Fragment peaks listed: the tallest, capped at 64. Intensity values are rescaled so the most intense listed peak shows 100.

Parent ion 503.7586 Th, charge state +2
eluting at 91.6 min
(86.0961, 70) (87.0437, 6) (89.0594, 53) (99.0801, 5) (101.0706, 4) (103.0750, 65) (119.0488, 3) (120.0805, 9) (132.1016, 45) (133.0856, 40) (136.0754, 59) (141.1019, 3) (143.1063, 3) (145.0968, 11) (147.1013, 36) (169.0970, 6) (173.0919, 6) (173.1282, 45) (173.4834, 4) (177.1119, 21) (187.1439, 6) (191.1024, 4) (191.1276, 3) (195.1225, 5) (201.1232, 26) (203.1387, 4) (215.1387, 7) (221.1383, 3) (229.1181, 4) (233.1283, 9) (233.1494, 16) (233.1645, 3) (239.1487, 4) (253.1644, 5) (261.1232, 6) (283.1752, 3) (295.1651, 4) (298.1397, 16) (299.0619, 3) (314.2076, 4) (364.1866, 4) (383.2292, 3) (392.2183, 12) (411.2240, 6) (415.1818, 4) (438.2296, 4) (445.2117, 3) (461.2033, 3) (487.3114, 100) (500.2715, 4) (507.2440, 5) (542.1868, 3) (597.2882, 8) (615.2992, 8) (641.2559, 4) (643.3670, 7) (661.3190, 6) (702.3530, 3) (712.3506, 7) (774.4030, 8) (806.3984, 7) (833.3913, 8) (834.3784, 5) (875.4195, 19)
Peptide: SLIDADPYL
Probability: 99%
Modified residues: none; Molecular formula: C46H71N9O16; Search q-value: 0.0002; Protein: Cyclin-A2 (CCNA2, P20248); Location: 340-348; Organism: Homo sapiens; Measured neutral mass: 1005.503 Da; Order taken from the database: S1-L2, D4-A5
Ion assignments:
132.1016	y1 +L
295.1651	y2 +Y
392.2183	y3 +P
507.2440	y4 +D
806.3984	y7 +IDA
201.1232	b2 +SL
314.2076	b3 +I
500.2715	b5 +DA
615.2992	b6 +D
712.3506	b7 +P
875.4195	b8 +Y
411.2240	b4-H2O
597.2882	b6-H2O
173.1282	a2
415.1818	internal-IDAD
86.0961	immonium L/I
136.0754	immonium Y

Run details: Material from Homo sapiens was analysed. The sample: run type: fraction series; strain: SK-N-MC expressing HLA-A*02:01; material: cells; health: Ewing sarcoma; treatment: interferon gamma; dose: 100 IU/mL; time: 24 h; extract: HLA class I peptides (bb7.2 immunoprecipitation); fraction: 6. No digest: the peptides were measured without adding a protease. Instrument and fragmentation method: Orbitrap Fusion, HCD.